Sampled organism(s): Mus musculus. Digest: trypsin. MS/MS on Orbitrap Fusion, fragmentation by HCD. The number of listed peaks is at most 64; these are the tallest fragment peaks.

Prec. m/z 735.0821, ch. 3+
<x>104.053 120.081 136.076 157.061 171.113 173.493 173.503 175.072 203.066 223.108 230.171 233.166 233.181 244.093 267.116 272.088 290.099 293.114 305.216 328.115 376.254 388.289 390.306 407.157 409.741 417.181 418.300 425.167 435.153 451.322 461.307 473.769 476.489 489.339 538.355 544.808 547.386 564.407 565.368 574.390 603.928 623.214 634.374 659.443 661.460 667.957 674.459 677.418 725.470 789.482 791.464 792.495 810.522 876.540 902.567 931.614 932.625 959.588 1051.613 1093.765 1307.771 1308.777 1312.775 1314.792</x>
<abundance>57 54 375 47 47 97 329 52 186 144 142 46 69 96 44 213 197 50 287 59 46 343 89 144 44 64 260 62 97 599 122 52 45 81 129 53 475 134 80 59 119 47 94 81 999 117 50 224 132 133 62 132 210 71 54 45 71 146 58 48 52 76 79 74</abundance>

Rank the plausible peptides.
SDSYMGLDQIK[+304.2071]PLK[+304.2071]
Match confidence: near certain, 99%

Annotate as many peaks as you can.
y1 (451.322); y2 (564.407); y3 (661.460); y4 (1093.765); y4^2 (547.386); y5^2 (603.928); y6^2 (667.957); y7^2 (725.470); y9^2 (810.522); b2 (203.066); b3 (290.099); y6-NH3^2 (659.443); b3-H2O (272.088); b4-H2O (435.153); b6-H2O (623.214); a2 (175.072); int(GL) (171.113); int(DQ) (244.093); int(MGLD) (417.181); int(QIK[+304.2071]) (674.459); int(DQIK[+304.2071]) (789.482); Imm-M (104.053); Imm-Y (136.076); whole tag (305.216)

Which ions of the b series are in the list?
b2 and b3.

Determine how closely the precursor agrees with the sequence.
The error is +1.3 ppm relative to the theoretical m/z of 735.0811.

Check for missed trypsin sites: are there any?
The peptide contains none.